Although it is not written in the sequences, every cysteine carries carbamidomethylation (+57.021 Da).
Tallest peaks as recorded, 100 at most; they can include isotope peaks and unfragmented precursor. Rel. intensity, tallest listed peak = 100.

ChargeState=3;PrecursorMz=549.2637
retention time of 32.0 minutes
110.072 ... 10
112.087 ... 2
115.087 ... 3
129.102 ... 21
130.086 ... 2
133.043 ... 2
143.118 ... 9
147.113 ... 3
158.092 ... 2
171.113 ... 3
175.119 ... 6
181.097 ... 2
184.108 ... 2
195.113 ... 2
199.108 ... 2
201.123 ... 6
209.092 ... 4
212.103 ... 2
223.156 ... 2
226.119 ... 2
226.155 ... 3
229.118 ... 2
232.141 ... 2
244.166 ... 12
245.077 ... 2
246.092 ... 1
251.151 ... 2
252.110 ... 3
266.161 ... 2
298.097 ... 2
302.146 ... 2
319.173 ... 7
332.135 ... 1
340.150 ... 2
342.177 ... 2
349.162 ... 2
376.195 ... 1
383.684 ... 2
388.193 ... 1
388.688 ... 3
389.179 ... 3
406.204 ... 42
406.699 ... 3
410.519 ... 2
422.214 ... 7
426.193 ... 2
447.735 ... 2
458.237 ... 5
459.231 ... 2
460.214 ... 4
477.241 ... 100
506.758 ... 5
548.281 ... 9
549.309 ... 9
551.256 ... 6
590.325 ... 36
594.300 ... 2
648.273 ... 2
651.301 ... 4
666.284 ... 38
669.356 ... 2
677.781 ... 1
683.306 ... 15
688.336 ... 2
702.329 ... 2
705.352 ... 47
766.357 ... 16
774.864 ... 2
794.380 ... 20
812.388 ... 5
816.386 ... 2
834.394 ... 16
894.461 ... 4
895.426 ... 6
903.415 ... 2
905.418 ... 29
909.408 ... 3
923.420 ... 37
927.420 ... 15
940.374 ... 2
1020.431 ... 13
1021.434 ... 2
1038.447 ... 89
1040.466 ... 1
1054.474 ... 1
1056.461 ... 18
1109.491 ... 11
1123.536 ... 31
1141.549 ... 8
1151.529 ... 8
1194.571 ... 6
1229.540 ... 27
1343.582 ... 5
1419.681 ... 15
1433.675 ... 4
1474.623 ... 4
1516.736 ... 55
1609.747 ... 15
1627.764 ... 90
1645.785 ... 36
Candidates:
1. EPGREDKEDIASGSR | 99%
Modifications: none; Mass error: -0.6 ppm; Explained intensity: 58%; Backbone bonds with an ion: 9 of 14; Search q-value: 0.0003
Peak labels: 175.119 (y1), 319.173 (y3), 406.204 (y4), 477.241 (y5), 590.325 (y6), 705.352 (y7), 834.394 (y8), 1419.681 (y13), 1516.736 (y14), 812.388 (b7), 406.699 (b7++), 1056.461 (b9), 158.092 (y1-NH3), 302.146 (y3-NH3), 388.193 (y4-H2O), 389.179 (y4-NH3), 459.231 (y5-H2O), 460.214 (y5-NH3), 816.386 (y8-H2O), 209.092 (b2-H2O), 422.214 (b4-H2O), 212.103 (b4-NH3++), 551.256 (b5-H2O), 666.284 (b6-H2O), 794.380 (b7-H2O), 923.420 (b8-H2O), 1038.447 (b9-H2O), 1151.529 (b10-H2O), 199.108 (a2), 1645.785 (parent), 201.123 (DI-CO internal), 229.118 (DI internal), 245.077 (ED internal), 112.087 (immonium R-NH3)

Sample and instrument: Protease used: trypsin. The peptides were measured on Orbitrap Exploris 480.